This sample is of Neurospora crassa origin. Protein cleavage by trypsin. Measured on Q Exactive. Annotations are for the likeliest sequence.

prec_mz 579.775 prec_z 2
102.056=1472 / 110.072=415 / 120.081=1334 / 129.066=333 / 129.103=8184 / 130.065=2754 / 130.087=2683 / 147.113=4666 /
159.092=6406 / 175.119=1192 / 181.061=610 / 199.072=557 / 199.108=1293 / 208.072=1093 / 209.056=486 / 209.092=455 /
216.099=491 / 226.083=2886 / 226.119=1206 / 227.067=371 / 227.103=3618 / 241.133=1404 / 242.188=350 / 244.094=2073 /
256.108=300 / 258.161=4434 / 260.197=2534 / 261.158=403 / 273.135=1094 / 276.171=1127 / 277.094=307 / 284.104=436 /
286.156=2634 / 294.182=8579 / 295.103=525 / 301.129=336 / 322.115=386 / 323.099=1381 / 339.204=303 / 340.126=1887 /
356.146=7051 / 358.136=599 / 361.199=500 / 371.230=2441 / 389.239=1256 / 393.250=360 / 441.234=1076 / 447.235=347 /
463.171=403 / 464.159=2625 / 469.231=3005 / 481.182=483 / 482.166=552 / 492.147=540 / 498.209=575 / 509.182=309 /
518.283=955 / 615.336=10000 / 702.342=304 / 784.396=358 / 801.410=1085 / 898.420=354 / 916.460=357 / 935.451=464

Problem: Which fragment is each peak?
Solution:
147.113: y1 +K
260.197: y2 +L
389.239: y3 +E
518.283: y4 +E
615.336: y5 +P
801.410: y6 +W
244.094: b2 +EN
358.136: b3 +N
129.103: y1-H2O
130.087: y1-NH3
242.188: y2-H2O
371.230: y3-H2O
784.396: y6-NH3
226.083: b2-H2O
227.067: b2-NH3
340.126: b3-H2O
102.056: a1
216.099: a2
356.146: int PEE
469.231: int PEEL
159.092: imm(W)

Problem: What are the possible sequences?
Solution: ENNWPEELK (confident)

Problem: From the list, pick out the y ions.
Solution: y1, y2, y3, y4, y5 and y6.

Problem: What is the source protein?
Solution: Aconitate hydratase, mitochondrial (tca-3, Q7S4W0), residues 374 to 382.

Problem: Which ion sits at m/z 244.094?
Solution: Peak m/z 244.094 -> b2: the first 2 residues (EN), charge 1+.

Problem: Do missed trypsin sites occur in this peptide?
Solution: Missed cleavages: none.